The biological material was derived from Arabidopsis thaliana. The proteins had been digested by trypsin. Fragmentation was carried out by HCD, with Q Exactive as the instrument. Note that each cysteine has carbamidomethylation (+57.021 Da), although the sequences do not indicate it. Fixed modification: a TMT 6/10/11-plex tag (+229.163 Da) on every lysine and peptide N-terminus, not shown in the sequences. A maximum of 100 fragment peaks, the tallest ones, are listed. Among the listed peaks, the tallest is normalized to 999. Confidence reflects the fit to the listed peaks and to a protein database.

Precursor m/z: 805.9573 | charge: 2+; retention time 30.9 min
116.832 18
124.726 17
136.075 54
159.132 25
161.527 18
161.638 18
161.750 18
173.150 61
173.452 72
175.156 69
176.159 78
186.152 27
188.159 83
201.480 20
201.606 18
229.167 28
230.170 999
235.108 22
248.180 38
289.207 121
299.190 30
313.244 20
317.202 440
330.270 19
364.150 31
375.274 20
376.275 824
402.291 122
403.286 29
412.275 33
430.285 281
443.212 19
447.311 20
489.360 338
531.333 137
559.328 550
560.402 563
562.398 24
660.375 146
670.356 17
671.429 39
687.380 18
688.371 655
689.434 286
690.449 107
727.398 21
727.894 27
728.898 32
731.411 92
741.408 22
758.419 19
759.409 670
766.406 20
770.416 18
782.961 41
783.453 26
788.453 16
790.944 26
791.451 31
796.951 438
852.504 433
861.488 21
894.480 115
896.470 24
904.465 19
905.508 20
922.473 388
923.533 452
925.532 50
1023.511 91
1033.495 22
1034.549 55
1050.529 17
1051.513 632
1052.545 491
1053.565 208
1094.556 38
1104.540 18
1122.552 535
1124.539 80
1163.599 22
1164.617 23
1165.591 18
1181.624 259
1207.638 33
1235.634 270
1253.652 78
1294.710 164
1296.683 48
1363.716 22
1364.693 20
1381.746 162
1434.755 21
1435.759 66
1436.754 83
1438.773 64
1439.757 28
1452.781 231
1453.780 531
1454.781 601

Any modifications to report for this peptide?
None.

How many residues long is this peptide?
The peptide is 10 residues long.

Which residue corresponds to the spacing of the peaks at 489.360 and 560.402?
The gap equals 71.042 and corresponds to alanine (A), which has a residue mass of 71.037.

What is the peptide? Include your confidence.
SLEEAYEALK - 0.99

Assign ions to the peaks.
immonium Y 136.08
tag ion 230.17
AY internal 235.11
a1 289.21
b1 317.20
EAY internal 364.15
y1 376.28
a2 402.29
b2-H2O 412.28
b2 430.29
LEEA internal 443.21
y2 489.36
a3 531.33
b3 559.33
y3 560.40
a4 660.38
b4-H2O 670.36
y4-H2O 671.43
b4 688.37
y4 689.43
a5 731.41
b5 759.41
prec-H2O++ 796.95
y5 852.50
a6 894.48
b6-H2O 904.47
b6 922.47
y6 923.53
b7-H2O 1033.50
b7 1051.51
a8 1094.56
b8-H2O 1104.54
b8 1122.55
y8 1181.62
a9 1207.64
b9 1235.63
y9 1294.71

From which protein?
Dolichyl-diphosphooligosaccharide--protein glycosyltransferase subunit 2 (RPN2, Q93Z16), residues 49 to 58; number of other genes with the same peptide: 5.

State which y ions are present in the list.
y1, y2, y3, y4, y5, y6, y8 and y9.

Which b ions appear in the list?
b1, b2, b3, b4, b5, b6, b7, b8 and b9.